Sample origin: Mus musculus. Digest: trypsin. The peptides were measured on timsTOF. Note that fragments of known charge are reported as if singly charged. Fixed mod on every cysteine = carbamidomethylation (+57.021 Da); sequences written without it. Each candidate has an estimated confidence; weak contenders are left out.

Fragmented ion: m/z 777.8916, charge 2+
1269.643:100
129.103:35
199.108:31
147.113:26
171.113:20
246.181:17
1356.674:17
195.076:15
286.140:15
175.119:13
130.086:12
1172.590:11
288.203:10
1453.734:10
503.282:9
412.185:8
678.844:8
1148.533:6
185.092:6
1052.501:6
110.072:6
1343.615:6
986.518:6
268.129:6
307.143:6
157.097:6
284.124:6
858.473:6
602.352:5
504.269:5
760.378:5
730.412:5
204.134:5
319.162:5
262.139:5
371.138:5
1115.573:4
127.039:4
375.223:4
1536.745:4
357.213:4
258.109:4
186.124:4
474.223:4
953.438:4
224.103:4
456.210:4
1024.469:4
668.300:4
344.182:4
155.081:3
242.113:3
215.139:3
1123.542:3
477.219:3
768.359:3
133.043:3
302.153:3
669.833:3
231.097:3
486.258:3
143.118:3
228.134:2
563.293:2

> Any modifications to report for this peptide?
No.

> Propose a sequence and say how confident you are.
1. TPSPGEQQQVQEVK 99%

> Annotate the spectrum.
* 1269.643 = y11
* 129.103 = y1-H2O
* 199.108 = b2
* 147.113 = y1
* 171.113 = a2
* 246.181 = y2
* 1356.674 = y12
* 286.140 = b3
* 130.086 = y1-NH3
* 1172.590 = y10
* 1453.734 = y13
* 503.282 = y4
* 412.185 = internal PGEQ
* 678.844 = y12(2+)
* 185.092 = internal PS
* 1052.501 = b10
* 986.518 = y8
* 268.129 = b3-H2O
* 157.097 = internal PS-CO
* 284.124 = internal PGE
* 858.473 = y7
* 602.352 = y5
* 730.412 = y6
* 1115.573 = y9
* 375.223 = y3
* 357.213 = y3-H2O
* 258.109 = internal EQ
* 953.438 = b9
* 224.103 = internal SPG-H2O
* 668.300 = internal PGEQQQ
* 155.081 = internal PG
* 242.113 = internal SPG
* 669.833 = y12-H2O(2+)
* 486.258 = y4-NH3
* 228.134 = internal QV

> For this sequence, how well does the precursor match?
Theoretical m/z 777.8916; mass error +0.1 ppm.